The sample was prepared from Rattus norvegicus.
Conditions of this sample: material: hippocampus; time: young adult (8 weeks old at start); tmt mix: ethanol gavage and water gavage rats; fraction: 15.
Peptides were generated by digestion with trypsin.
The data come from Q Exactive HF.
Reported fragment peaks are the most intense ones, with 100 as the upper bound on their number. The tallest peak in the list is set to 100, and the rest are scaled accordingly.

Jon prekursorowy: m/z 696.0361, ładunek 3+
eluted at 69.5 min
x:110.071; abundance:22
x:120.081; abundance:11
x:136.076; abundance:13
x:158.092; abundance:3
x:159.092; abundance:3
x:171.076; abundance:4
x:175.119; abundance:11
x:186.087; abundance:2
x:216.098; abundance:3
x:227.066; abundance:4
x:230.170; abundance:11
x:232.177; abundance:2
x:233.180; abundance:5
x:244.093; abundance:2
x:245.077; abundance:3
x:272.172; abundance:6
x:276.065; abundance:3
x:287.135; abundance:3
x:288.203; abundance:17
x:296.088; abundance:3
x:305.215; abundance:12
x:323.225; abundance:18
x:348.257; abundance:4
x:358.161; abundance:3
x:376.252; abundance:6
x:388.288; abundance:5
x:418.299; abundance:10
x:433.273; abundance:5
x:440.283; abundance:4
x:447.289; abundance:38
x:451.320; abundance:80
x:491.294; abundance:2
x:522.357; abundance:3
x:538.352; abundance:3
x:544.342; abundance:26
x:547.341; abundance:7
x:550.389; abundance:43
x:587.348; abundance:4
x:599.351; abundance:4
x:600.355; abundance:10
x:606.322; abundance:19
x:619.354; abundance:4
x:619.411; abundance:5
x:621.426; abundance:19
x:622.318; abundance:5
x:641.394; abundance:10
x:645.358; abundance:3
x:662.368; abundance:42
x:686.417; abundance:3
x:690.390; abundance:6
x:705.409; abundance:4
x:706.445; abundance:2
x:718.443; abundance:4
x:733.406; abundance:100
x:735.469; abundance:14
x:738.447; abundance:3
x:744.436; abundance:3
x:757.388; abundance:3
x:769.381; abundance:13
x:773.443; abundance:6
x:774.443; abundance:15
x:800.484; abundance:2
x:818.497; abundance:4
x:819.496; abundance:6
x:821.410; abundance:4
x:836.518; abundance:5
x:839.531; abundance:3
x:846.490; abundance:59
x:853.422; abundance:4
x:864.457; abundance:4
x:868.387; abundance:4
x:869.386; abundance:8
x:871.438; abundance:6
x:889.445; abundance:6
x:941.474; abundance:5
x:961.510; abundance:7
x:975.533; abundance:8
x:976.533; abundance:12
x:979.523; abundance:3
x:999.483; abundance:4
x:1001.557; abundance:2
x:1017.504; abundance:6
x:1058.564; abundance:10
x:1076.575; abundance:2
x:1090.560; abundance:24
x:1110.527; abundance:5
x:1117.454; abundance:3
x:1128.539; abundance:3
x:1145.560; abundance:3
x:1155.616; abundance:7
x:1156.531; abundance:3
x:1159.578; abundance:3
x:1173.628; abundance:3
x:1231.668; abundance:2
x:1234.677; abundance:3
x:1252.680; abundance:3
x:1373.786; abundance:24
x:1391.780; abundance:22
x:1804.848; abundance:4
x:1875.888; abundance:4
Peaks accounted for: [(451.32, "y1+"), (550.39, "y2+"), (621.43, "y3+"), (735.47, "y4+"), (836.52, "y5+"), (418.30, "b1+"), (547.34, "b2+"), (662.37, "b3+"), (733.41, "b4+"), (846.49, "b5+"), (975.53, "b6+"), (1090.56, "b7+"), (718.44, "y4-NH3+"), (819.50, "y5-NH3+"), (979.52, "y6-NH3+"), (705.41, "a4+"), (818.50, "a5+"), (158.09, "internal NA-CO"), (186.09, "internal NA"), (216.10, "internal TN"), (227.07, "internal ED-H2O"), (245.08, "internal ED"), (276.07, "internal DC(+57.02)"), (287.14, "internal TNA"), (358.16, "internal IED"), (305.22, "tag ion")]
Potential peptides:
#1 (+304.21)-LEDAIEDC(+57.02)TNAVK(+304.21) (confidence 0.99)
Elemental formula: C76[13C]14H150N18[15N]4O31S
Calculated mass: 2085.0909 Da
Precursor mass error: -2.1 ppm
Backbone bonds with an ion: 12 of 12
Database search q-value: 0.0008
Species: Rattus norvegicus
Measured neutral mass: 2085.086 Da
Stretches of unproven order: none